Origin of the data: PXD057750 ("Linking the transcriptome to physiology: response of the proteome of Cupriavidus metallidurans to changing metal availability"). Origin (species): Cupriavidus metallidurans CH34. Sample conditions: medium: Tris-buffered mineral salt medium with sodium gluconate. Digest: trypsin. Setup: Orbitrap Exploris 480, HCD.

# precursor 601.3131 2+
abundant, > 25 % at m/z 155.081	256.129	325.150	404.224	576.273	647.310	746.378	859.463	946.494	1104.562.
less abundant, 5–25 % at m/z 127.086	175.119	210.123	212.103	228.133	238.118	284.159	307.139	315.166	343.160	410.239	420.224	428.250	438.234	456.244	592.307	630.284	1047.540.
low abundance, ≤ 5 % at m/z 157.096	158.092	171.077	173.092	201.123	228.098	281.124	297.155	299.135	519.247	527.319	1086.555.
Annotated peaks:
- 127.086: a2
- 155.081: b2
- 158.092: y1-NH3
- 175.119: y1
- 201.123: internal-SL
- 228.133: a3
- 238.118: b3-H2O
- 256.129: b3
- 315.166: a4
- 325.150: b4-H2O
- 343.160: b4
- 404.224: y3
- 428.250: a5
- 438.234: b5-H2O
- 456.244: b5
- 519.247: y4
- 576.273: y5
- 592.307: precursor-H2O^2
- 630.284: y6-NH3
- 647.310: y6
- 746.378: y7
- 859.463: y8
- 946.494: y9
- 1047.540: y10
- 1086.555: y11-H2O
- 1104.562: y11
Candidates, best first: {"PGTSLVAGDQTR": "99%"}
PTMs: none | Precursor mass error: +1.5 ppm | Cleavages seen: 10 of 11 | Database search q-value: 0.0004 | Source protein: TRAP dicarboxylate transporter, DctP subunit (Rmet_1150, Q1LP90) | Taxon: Cupriavidus metallidurans | Neutral mass: 1200.612 Da | Cleavage: one end was not made by the enzyme